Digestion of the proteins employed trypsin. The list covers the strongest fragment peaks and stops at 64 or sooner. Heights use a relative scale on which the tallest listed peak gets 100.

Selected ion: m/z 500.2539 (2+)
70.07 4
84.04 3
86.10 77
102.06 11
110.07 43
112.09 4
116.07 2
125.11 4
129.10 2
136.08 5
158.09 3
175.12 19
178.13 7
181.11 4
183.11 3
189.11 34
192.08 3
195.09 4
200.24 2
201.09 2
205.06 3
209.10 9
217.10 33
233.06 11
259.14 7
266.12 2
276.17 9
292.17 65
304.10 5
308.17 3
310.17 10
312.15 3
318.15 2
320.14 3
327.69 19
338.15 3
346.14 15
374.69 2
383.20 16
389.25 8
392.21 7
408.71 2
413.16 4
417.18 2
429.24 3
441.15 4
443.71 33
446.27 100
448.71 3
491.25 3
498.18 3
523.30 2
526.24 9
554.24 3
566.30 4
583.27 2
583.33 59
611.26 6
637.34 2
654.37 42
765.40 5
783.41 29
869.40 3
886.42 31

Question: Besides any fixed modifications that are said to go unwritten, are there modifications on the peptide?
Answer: No, none.

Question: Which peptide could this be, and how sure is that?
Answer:
  LCEAHGITR | 99%

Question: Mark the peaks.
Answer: 84.04 immonium E-18 | 86.10 immonium L/I | 102.06 immonium E | 110.07 immonium H | 112.09 immonium R-17 | 158.09 y1-17 | 175.12 y1 | 181.11 int. AH-28 | 189.11 a2 | 195.09 int. HG | 201.09 int. EA | 205.06 int. CE-28 | 209.10 int. AH | 217.10 b2 | 233.06 int. CE | 259.14 y2-17 | 266.12 int. AHG | 276.17 y2 | 292.17 y5(2+) | 304.10 int. CEA | 308.17 int. HGI | 318.15 a3 | 320.14 int. EAH-18 | 327.69 y6(2+) | 338.15 int. EAH | 346.14 b3 | 383.20 y7-18(2+) | 389.25 y3 | 392.21 y7(2+) | 417.18 b4 | 429.24 y4-17 | 441.15 int. CEAH | 443.71 y8(2+) | 446.27 y4 | 491.25 prec-18(2+) | 526.24 a5 | 554.24 b5 | 566.30 y5-17 | 583.33 y5 | 611.26 b6 | 637.34 y6-17 | 654.37 y6 | 765.40 y7-18 | 783.41 y7 | 869.40 y8-17 | 886.42 y8

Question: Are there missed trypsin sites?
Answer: There are none.

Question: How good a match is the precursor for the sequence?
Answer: Referenced to the computed m/z of 500.2557, the error is -3.5 ppm.

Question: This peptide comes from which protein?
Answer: Major urinary protein (P02761), residues 156 to 164 (other genes whose proteins hold it: 9).